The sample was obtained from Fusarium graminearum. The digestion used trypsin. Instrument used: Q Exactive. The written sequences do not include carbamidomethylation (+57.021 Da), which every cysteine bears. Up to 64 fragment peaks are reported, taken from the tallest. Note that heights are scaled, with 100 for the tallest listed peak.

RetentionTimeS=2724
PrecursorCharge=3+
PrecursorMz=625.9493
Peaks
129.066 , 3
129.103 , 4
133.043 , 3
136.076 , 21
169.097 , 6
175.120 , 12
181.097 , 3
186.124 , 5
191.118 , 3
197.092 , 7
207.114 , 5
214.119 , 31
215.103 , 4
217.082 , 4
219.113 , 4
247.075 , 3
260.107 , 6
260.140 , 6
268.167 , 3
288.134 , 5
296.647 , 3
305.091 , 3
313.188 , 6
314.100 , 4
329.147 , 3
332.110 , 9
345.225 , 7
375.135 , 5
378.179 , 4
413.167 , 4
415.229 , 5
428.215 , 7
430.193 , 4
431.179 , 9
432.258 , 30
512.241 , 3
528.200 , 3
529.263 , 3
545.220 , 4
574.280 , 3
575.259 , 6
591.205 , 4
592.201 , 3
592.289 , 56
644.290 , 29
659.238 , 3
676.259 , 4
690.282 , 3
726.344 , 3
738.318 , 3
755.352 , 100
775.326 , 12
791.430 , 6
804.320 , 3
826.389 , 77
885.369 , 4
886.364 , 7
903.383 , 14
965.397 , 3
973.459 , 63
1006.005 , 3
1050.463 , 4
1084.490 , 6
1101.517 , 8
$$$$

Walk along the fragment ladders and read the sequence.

The precursor, m/z 625.9493 with charge state 3+, has neutral mass 1874.826 Da.

y series, C-terminal residue first, counted from water plus a proton (19.018):
y1 175.120: +156.102 = R
y3 345.225: +170.105 = a gap (could be A + V, or G + L/I, in either order)
y4 432.258: +87.033 = S
y5 592.289: +160.031 = C(+57.02)
y6 755.352: +163.063 = Y
y7 826.389: +71.037 = A
y8 973.459: +147.070 = F
y9 1101.517: +128.058 = Q
From the last y ion to the intact peptide (MH+): 774.32 = a gap, left open

Starting from a proton (1.007), the b series reads from the N-terminus:
b2 214.119: +213.112 = a gap (could be G + R, or N + V, in either order)
b3 313.188: +99.069 = V
b4 428.215: +115.027 = D
b5 529.263: +101.048 = T
b6 644.290: +115.027 = D
b7 775.326: +131.036 = M
b8 903.383: +128.057 = Q
b9 1050.463: +147.080 = F

From these steps alone: <gap 213.112>VDTDMQFAYCS<gap 170.105>R.

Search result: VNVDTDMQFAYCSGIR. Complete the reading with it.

Gap 213.112 -> VN (213.111)
Gap 170.105 -> GI (170.106)
The peptide's calculated mass is 1874.829 Da.

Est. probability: 0.99
Annotated peaks:
133.043 Imm-C(cam)
136.076 Imm-Y
175.120 y1
186.124 a2
191.118 internal FA-CO
197.092 b2-NH3
214.119 b2
215.103 internal VD
217.082 internal DT
219.113 internal FA
247.075 internal DM
260.107 internal MQ
288.134 y5-NH3 2+
296.647 y5 2+
305.091 internal CSG
313.188 b3
314.100 internal DTD-H2O
329.147 internal NVD
332.110 internal DTD
345.225 y3
375.135 internal DMQ
378.179 y6 2+
415.229 y4-NH3
428.215 b4
430.193 internal NVDT
431.179 internal VDTD
432.258 y4
512.241 b5-NH3
529.263 b5
574.280 y5-H2O
575.259 y5-NH3
592.289 y5
644.290 b6
738.318 y6-NH3
755.352 y6
775.326 b7
826.389 y7
886.364 b8-NH3
903.383 b8
973.459 y8
1050.463 b9
1084.490 y9-NH3
1101.517 y9